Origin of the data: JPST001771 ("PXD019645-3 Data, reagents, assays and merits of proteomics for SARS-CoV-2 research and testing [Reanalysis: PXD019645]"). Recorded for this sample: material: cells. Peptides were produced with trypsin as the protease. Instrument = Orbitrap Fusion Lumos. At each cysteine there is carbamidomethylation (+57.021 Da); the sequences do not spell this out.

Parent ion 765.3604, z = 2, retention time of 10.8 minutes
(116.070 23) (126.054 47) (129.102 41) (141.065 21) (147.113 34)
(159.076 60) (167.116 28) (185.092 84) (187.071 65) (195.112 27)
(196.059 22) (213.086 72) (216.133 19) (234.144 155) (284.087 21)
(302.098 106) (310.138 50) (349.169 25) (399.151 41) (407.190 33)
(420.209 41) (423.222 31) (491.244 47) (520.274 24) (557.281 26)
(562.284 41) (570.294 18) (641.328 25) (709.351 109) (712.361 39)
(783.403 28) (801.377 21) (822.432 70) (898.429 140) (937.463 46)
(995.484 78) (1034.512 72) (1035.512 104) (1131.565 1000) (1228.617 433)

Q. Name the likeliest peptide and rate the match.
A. GEDPPPDIFAAADSK
Probability correct: 99%

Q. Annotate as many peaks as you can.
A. 129.102 is y1-H2O, 147.113 is y1, 159.076 is a2, 167.116 is internal PP-CO, 185.092 is internal DP-CO, 187.071 is b2, 195.112 is internal PP, 213.086 is internal DP, 216.133 is y2-H2O, 234.144 is y2, 284.087 is b3-H2O, 302.098 is b3, 310.138 is internal DPP, 349.169 is y3, 399.151 is b4, 407.190 is internal DPPP, 420.209 is y4, 423.222 is internal PPDI, 491.244 is y5, 520.274 is internal PPPDI, 557.281 is y11-H2O²⁺, 562.284 is y6, 570.294 is internal PPDIF, 641.328 is internal PPDIFA, 709.351 is y7, 822.432 is y8, 937.463 is y9, 1034.512 is y10, 1131.565 is y11, 1228.617 is y12

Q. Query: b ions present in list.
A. b2, b3 and b4.

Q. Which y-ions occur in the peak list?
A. y1, y2, y3, y4, y5, y6, y7, y8, y9, y10, y11 and y12.

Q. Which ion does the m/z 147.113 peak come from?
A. At m/z 147.113: y1, corresponding to the last residue (K), charge 1+.